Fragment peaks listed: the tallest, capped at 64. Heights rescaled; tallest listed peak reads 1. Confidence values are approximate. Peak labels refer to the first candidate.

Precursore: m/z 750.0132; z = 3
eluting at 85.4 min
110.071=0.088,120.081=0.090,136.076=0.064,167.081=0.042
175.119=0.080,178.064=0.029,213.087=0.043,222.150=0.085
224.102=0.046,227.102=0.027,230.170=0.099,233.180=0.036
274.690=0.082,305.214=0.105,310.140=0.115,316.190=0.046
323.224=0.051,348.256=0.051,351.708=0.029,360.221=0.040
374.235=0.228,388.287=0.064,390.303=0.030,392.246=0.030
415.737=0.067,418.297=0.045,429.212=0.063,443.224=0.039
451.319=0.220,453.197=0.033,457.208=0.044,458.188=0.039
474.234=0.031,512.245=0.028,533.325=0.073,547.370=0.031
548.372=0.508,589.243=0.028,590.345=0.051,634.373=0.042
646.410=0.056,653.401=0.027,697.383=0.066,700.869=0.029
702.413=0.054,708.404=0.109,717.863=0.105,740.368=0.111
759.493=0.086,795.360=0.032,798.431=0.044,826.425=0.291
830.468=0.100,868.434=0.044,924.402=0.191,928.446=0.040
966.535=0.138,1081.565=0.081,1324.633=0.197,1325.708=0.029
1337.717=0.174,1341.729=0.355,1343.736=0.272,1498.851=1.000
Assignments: imm. F = 120.081, y2^2+ = 274.690, tag ion = 305.214, PPD internal = 310.140, y1 = 451.319, PPEE internal = 453.197, PPDF internal = 457.208, y2 = 548.372, b4-H3PO4 = 697.383, y3 = 708.404, b4 = 795.360, b5-H3PO4 = 826.425, y4 = 868.434, b5 = 924.402, y8 = 1324.633
Best hit: [TMTpro]-S[Phospho]PPEEPPDFC[Carbamidomethyl]C[Carbamidomethyl]PK[TMTpro]
Reliability: secure
Chemical formula: C83[13C]14H149N18[15N]4O32PS2 | Monoisotopic mass: 2247.0238 Da | Share of listed intensity explained: 32% | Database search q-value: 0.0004 | Protein: NF-kappa-B essential modulator (Ikbkg, Q6TMG5) | Neutral mass: 2247.018 Da | Order not shown by the fragments: S1-E4, P6-F9
Probable second peptide in the scan: [TMTpro]-IDIIPNPQER (2+), giving y1 = 175.119, b2 = 533.325, b3 = 646.410, y6 = 740.368, b4 = 759.493, y8 = 966.535, y9 = 1081.565

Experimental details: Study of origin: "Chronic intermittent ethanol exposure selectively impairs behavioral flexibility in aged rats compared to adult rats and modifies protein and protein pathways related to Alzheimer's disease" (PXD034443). Sampled organism(s): Rattus norvegicus. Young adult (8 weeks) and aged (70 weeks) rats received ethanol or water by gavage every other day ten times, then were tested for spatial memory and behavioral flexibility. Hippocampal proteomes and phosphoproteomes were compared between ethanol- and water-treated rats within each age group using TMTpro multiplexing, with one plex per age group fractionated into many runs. Conditions of this sample: material: hippocampus; time: aged (70 weeks old at start); extract: phosphopeptide enrichment; tmt mix: ethanol gavage and water gavage rats; fraction: 4. Digestion protease: trypsin. Data were collected on Q Exactive HF.